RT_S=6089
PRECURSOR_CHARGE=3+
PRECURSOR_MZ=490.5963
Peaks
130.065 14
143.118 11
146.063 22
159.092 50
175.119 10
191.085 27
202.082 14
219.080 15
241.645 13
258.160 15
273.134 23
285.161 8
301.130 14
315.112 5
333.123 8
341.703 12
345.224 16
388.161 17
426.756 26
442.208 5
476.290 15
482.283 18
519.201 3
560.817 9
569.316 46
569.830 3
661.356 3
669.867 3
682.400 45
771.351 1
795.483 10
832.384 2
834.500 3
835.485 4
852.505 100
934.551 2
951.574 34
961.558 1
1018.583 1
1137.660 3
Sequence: MSNWVGILSHGLR - very strong
PTMs: none; Molecular formula: C65H104N20O17S; Theoretical neutral mass: 1468.7609 Da; Error: +4.2 ppm; Cleavages seen: 11 of 12; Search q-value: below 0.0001; Protein match: Poly [ADP-ribose] polymerase 2 (PARP2, Q9UGN5); Protein positions: 432-444; Species: Homo sapiens; Observed mass: 1468.767 Da; Stretches of unproven order: G11-L12
Peak assignments: 175.119: y1; 345.224: y3; 482.283: y4; 241.645: y4^2; 569.316: y5; 285.161: y5^2; 682.400: y6; 341.703: y6^2; 795.483: y7; 852.505: y8; 426.756: y8^2; 951.574: y9; 476.290: y9^2; 1137.660: y10; 669.867: y12^2; 219.080: b2; 333.123: b3; 519.201: b4; 834.500: y8-18; 835.485: y8-17; 934.551: y9-17; 560.817: y10-17^2; 661.356: y12-17^2; 315.112: b3-18; 771.351: b7-17; 191.085: a2; 202.082: int SN; 273.134: int NW-28; 301.130: int NW; 388.161: int SNW; 159.092: imm. W

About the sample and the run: Sample origin: Homo sapiens. Recorded for this sample: strain: MDA-MB-231; material: cell lysate; extract: RNA pull-down with biotinylated antisense probe, on-bead tryptic digest. For digestion, trypsin was used. Measured on Orbitrap Exploris 480 (HCD).